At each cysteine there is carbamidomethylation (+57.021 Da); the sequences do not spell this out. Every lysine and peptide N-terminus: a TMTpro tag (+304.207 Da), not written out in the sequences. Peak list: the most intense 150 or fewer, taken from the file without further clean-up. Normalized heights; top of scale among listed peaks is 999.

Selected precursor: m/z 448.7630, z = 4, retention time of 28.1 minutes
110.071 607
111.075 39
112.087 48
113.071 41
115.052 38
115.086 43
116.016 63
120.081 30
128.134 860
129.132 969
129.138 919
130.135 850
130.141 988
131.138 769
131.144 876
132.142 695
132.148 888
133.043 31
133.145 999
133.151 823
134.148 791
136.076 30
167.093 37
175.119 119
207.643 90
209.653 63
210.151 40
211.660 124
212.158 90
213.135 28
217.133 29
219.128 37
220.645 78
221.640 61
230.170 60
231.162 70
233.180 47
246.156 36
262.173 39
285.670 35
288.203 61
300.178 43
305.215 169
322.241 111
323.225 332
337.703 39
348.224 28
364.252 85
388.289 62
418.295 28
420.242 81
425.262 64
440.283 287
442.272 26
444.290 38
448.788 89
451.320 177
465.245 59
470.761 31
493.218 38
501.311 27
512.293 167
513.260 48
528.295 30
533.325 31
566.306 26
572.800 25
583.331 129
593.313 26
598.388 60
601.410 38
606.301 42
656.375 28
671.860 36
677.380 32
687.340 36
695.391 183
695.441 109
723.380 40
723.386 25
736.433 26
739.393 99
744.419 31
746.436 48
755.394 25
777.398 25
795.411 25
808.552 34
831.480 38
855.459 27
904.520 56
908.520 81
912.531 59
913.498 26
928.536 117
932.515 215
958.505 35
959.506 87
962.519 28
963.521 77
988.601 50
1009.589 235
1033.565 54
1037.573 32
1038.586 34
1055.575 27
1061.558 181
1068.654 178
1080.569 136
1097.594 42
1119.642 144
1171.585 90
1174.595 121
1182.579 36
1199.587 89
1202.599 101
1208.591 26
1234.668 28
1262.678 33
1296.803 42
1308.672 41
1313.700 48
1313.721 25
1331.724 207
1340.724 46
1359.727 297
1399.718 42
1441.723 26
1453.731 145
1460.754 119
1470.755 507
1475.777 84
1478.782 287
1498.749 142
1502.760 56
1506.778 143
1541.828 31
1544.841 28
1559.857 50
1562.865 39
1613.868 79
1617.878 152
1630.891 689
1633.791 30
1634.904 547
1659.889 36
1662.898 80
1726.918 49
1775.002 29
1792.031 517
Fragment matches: [(451.32, "y1"), (598.39, "y2"), (695.44, "y3"), (348.22, "y3++"), (988.60, "y5"), (1119.64, "y6"), (1234.67, "y7"), (1331.72, "y8"), (231.16, "b1++"), (1097.59, "b6"), (1313.70, "y8-H2O"), (656.38, "b3-NH3"), (1080.57, "b6-NH3"), (1792.03, "p"), (110.07, "imm. H"), (112.09, "imm. R-NH3"), (120.08, "imm. F"), (305.22, "tag ion"), (128.13, "reporter ion"), (129.13, "reporter ion"), (129.14, "reporter ion"), (130.14, "reporter ion"), (130.14, "reporter ion"), (131.14, "reporter ion"), (131.14, "reporter ion"), (132.14, "reporter ion"), (132.15, "reporter ion"), (133.15, "reporter ion"), (133.15, "reporter ion"), (134.15, "reporter ion"), (111.08, "imm. H 13C")]
Top hit: RPDMHRPFK
Certainty: fairly high
Alternatives: nothing close
Modified residues: only the fixed ones
Calculated monoisotopic mass: 1791.0223 Da
Mass error: +0.3 ppm
Share of listed intensity explained: 57%
Backbone bonds with an ion: 7 of 8
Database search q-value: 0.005
Observed mass: 1791.023 Da

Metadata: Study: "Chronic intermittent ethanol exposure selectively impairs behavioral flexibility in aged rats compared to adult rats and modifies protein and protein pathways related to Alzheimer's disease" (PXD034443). The sample was taken from Rattus norvegicus. Recorded for this sample: material: hippocampus; time: aged (70 weeks old at start); tmt mix: ethanol gavage and water gavage rats; fraction: 15. Proteins were proteolysed with trypsin. The experiment used Q Exactive HF as its mass spectrometer.